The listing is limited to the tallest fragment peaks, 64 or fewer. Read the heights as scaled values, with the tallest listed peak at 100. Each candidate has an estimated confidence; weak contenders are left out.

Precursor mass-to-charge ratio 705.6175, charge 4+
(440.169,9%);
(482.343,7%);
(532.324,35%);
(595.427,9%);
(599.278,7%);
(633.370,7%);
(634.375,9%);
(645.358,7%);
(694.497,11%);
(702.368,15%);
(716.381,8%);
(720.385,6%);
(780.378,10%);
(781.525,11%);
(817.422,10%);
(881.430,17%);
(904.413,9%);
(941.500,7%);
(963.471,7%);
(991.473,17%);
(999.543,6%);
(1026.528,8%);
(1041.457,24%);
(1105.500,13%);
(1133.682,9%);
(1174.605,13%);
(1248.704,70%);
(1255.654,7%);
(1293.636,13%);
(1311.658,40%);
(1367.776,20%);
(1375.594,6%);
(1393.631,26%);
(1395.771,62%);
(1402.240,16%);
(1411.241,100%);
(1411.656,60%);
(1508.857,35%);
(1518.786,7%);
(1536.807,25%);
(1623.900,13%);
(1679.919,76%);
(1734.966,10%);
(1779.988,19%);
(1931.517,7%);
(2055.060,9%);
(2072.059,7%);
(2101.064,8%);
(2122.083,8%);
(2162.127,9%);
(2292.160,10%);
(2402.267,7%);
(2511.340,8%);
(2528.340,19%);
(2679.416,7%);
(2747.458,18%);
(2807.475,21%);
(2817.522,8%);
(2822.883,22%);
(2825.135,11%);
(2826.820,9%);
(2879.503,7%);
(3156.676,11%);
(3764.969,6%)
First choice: RILVLVSHSQDFLNGVC(cam)TNIIHM(ox)H
P(correct): 95%
Also possible: n/a
Formula: C123H199N37O35S2 | Mass error: +1.4 ppm | Matched intensity: 35% | Cleavages seen: 14 of 23 | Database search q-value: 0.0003 | Protein: ATP-binding cassette sub-family F member 2 (Abcf2, Q99LE6) | Position in protein: 281-304 | Stretches of unproven order: R1-V4, H8-Q10, N19-I21, H22-H24
What each peak is:
y3: 440.169
b4: 482.343
b5: 595.427
y10(2+): 599.278
b6: 694.497
y6-CH4SO: 716.381
y6: 780.378
b7: 781.525
y7: 881.430
y8: 1041.457
b10: 1133.682
b11: 1248.704
a12: 1367.776
b12: 1395.771
b13: 1508.857
b15: 1679.919

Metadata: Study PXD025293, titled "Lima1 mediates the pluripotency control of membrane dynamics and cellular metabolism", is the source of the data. Organism of origin: Mus musculus. Sample conditions: treatment: proximity-dependent biotinylation of Lima1 interactors; extract: anti-biotin antibody enrichment of biotinylated peptides. Proteins were cut into peptides with trypsin. Which instrument? timsTOF Pro. Fragment m/z values are singly charged equivalents where a charge could be assigned, and as recorded otherwise.